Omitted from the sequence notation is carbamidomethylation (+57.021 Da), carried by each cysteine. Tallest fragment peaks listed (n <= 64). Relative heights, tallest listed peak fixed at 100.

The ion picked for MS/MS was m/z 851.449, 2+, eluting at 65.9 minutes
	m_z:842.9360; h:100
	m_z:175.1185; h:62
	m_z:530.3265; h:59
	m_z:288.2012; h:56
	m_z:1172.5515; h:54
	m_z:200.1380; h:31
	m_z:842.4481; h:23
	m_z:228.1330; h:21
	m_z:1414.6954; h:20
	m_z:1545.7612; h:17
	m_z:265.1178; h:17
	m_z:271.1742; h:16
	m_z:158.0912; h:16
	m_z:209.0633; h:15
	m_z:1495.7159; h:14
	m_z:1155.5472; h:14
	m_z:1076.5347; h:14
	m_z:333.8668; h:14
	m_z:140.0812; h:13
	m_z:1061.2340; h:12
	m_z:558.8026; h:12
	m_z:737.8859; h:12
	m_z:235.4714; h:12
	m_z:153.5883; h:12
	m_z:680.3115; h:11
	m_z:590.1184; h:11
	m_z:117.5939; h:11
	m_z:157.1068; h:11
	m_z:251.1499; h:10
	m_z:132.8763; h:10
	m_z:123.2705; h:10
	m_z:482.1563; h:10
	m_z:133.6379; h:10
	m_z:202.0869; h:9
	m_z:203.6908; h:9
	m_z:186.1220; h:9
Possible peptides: {"RQVLESCLADLELR": "probable"}
Mods: only the fixed ones; Monoisotopic mass: 1700.8880 Da; Matched intensity: 58%; Protein match: CBS domain-containing protein (NITMOv2_1283, A0A0K2G9R5); Protein positions: 127-140; Order not fixed by the main ion series: R1-E5, S6-D10, L11-E12
Fragment matches:
175.12 → y1+
288.20 → y2+
530.33 → y4+
1076.53 → y9+
1414.70 → b12+
157.11 → y1-H2O+
158.09 → y1-NH3+
271.17 → y2-NH3+
1155.55 → b10-NH3+
842.45 → precursor-H2O++
842.94 → precursor-NH3++
200.14 → QV-CO internal
228.13 → QV internal

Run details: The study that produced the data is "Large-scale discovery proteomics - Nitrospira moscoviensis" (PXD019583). Taxonomy: Nitrospira moscoviensis. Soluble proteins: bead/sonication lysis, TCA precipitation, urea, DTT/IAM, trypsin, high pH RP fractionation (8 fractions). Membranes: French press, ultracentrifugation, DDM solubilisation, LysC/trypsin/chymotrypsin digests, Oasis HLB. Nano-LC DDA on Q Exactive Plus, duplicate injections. Sample details: run type: fraction series; strain: M-1; genome: NZ_CP011801.1; material: cells; medium: NOB mineral salts medium with nitrite; setting: membrane bioreactor, steady state; extract: soluble protein fraction, high pH reversed-phase fractionated; fraction: high pH fraction 4. The proteins underwent trypsin digestion.